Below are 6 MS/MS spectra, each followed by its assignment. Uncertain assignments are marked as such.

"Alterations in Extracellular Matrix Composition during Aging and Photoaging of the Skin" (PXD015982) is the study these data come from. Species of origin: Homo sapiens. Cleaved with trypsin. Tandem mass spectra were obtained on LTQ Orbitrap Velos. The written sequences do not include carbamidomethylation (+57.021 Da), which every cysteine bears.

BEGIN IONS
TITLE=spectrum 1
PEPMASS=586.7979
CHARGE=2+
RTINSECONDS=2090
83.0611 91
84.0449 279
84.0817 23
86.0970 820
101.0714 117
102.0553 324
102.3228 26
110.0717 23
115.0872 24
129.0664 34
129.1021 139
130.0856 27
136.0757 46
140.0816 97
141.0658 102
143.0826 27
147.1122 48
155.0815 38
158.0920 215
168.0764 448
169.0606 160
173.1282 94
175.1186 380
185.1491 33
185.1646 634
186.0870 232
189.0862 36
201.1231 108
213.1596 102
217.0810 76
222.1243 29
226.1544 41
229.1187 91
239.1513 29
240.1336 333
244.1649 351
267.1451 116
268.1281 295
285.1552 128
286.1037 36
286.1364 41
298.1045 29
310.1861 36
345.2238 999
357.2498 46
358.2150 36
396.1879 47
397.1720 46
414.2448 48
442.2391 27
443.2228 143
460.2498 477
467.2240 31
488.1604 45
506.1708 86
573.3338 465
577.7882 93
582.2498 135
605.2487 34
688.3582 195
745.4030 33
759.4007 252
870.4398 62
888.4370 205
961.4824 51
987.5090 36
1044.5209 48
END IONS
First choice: QGVEADIN(+0.98)GLR 99%
Mods: deamidation on N8
Precursor error: -1.8 ppm
Share of listed intensity explained: 70%
Bond coverage: 9 of 10
Identified fragments: 345.22 is y3, 86.10 is immonium L/I, 460.25 is y4, 573.33 is y5, 168.08 is b2-H2O, 175.12 is y1, 102.06 is immonium E, 268.13 is b3-NH3, 84.04 is immonium E-H2O, 759.40 is y7, 186.09 is b2, 158.09 is a2, 888.44 is y8, 688.36 is y6, 169.06 is b2-NH3, 443.22 is y4-NH3, 582.25 is b6-H2O, 285.16 is b3, 101.07 is a1, 267.15 is b3-H2O, 201.12 is int(VE-CO), 577.79 is precursor-H2O 2+, 229.12 is int(VE), 1044.52 is y10, 396.19 is b4-H2O, 397.17 is b4-NH3, 286.14 is int(GVE), 987.51 is y9, 467.22 is b5-H2O, 442.24 is y4-H2O

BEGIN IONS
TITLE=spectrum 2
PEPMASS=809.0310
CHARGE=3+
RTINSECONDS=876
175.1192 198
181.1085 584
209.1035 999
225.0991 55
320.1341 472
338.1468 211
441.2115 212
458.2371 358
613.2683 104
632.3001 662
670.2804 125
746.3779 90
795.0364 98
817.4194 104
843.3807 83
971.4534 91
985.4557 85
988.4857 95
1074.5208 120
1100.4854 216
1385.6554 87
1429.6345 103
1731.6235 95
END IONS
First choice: HAETSSGGQAASSHEQ(+0.98)ARSSPGER 65%; else HAETSSGGQAASSHEQARSSPGER picked at isotope +1 15%; else HAETSSGGQ(+0.98)AASSHEQARSSPGER 10%
Either deamidation, or the instrument picked a heavier isotope.
Source protein: Filaggrin (FLG, P20930)
Identified fragments under the best match: 209.10 is b2, 632.30 is y6, 181.11 is a2, 320.13 is b3-H2O, 458.24 is y4, 441.21 is y4-NH3, 338.15 is b3, 175.12 is y1, 670.28 is b7, 988.49 is y9, 971.45 is y9-NH3, 225.10 is int(SH)

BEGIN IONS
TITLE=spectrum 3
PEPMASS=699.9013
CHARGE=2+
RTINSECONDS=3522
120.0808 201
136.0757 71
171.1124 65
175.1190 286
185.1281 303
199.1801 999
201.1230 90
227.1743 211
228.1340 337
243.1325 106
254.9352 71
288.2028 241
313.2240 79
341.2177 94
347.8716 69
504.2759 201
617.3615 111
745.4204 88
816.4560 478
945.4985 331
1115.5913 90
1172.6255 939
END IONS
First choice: LIGGLEAQLSELR 99%
Mods: none
Precursor error: +0.2 ppm
Share of listed intensity explained: 85%
Bond coverage: 9 of 12
Source protein: Keratin, type I cytoskeletal 15 (KRT15, P19012)
Position in protein: 367-379
Specificity: one end was not made by the enzyme
Identified fragments: 199.18 is a2, 1172.63 is y11, 816.46 is y7, 228.13 is int(IGG), 945.50 is y8, 175.12 is y1, 288.20 is y2, 227.17 is b2, 504.28 is y4, 617.36 is y5, 243.13 is int(LE), 341.22 is b4, 201.12 is int(LS), 745.42 is y6, 313.22 is a4, 171.11 is int(IG)

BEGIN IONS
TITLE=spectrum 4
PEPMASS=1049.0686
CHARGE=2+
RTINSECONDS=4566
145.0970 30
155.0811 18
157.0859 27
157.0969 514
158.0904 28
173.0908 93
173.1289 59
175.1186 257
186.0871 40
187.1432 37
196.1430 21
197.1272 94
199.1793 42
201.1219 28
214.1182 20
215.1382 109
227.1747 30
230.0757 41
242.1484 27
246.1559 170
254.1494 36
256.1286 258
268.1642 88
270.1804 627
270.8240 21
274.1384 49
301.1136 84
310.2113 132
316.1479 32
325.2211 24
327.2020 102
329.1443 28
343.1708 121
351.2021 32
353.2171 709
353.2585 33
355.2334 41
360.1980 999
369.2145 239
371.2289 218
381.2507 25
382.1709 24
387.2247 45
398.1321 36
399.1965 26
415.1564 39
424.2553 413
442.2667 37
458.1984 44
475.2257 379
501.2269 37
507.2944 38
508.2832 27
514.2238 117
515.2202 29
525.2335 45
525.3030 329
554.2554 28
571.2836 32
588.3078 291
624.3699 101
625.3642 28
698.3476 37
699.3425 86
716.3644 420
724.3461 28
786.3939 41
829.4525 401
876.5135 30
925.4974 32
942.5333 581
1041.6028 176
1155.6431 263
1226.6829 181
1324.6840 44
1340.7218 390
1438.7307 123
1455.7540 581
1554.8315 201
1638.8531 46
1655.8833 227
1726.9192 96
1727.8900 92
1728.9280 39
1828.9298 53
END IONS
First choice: (+43.01)-ILTATVDNANVLLQIDNAR 90%
Mods: carbamylation on the N-terminus
Precursor error: +0.0 ppm
Share of listed intensity explained: 88%
Bond coverage: 18 of 18
Source protein: Keratin, type I cytoskeletal 14 (KRT14, P02533)
Position in protein: 176-194
Identified fragments: 360.20 is y3, 353.22 is b3-H2O, 270.18 is b2, 942.53 is y8, 1455.75 is y13, 157.10 is b1, 716.36 is y6, 424.26 is b4-H2O, 829.45 is y7, 1340.72 is y12, 475.23 is y4, 525.30 is b5-H2O, 588.31 is y5, 1155.64 is y10, 256.13 is int(TAT-H2O), 175.12 is y1, 1655.88 is y15, 371.23 is b3, 1554.83 is y14, 1226.68 is y11, 1041.60 is y9, 246.16 is y2, 1438.73 is y13-NH3, 343.17 is y3-NH3, 215.14 is int(LT), 327.20 is int(NVL), 624.37 is b6-H2O, 1726.92 is y16, 197.13 is int(LT-H2O), 173.09 is int(TA), 699.34 is y6-NH3, 301.11 is int(DNA), 173.13 is int(TV-CO), 274.14 is int(TAT), 1638.85 is y15-NH3, 387.22 is int(LTAT), 458.20 is y4-NH3, 199.18 is int(LL-CO), 230.08 is int(DN), 355.23 is int(LLQ), 186.09 is int(NA), 415.16 is int(DNAN), 442.27 is b4, 187.14 is int(LT-CO), 316.15 is int(TVD), 571.28 is y5-NH3, 145.10 is int(TA-CO), 227.17 is int(LL), 158.09 is y1-NH3, 201.12 is int(TV), 329.14 is int(VDN), 242.15 is int(LQ), 399.20 is int(NANV), 214.12 is int(NV), 155.08 is int(TA-H2O)

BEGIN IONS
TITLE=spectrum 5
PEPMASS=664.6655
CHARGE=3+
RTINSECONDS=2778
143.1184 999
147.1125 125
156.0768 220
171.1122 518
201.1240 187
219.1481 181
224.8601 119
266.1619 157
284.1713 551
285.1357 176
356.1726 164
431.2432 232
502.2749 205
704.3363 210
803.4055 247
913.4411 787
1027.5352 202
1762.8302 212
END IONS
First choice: GIVAEGRDDLYVSDAFHK 90%
Mods: none
Precursor error: -0.1 ppm
Share of listed intensity explained: 80%
Bond coverage: 8 of 17
Source protein: Antithrombin-III (SERPINC1, P01008)
Position in protein: 385-402
Specificity: one end was not made by the enzyme
Identified fragments: 143.12 is a2, 913.44 is b9, 284.17 is y2, 171.11 is b2, 803.41 is y7, 431.24 is y3, 704.34 is y6, 502.27 is y4, 285.14 is int(FH), 356.17 is int(AFH), 266.16 is y2-H2O, 147.11 is y1

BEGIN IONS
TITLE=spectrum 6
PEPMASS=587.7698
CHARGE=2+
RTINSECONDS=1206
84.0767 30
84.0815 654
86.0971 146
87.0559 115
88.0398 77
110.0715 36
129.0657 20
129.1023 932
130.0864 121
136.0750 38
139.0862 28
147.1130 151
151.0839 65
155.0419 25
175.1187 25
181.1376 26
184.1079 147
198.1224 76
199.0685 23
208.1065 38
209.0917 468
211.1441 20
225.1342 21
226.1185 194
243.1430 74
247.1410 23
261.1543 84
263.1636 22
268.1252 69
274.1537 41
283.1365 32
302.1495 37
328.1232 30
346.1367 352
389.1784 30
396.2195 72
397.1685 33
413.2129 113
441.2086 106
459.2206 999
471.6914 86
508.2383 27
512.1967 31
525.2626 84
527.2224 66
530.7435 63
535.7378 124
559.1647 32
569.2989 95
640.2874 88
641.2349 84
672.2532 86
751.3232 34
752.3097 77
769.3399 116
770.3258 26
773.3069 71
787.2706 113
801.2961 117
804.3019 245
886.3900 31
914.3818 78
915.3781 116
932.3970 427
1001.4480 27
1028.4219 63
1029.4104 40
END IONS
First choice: NKYEDEINK with a sodium ion in place of a proton (+21.982 Da) (unlocalised) 90%
Identified fragments: 129.10 is y1-H2O, 84.08 is immonium K-NH3, 932.40 is y7, 226.12 is b2-NH3, 147.11 is y1, 86.10 is immonium L/I, 130.09 is y1-NH3, 801.30 is b6, 769.34 is y6, 915.38 is y7-NH3, 87.06 is a1, 640.29 is y5, 525.26 is y4, 261.15 is y2, 914.38 is b7, 88.04 is immonium D, 752.31 is y6-NH3, 243.14 is b2, 773.31 is a6, 268.13 is b4 2+, 530.74 is y8 2+, 1028.42 is b8, 136.08 is immonium Y, 751.32 is y6-H2O, 559.16 is int(YEDE(+21.98)), 886.39 is a7, 389.18 is b3-NH3, 508.24 is y4-NH3, 225.13 is b2-H2O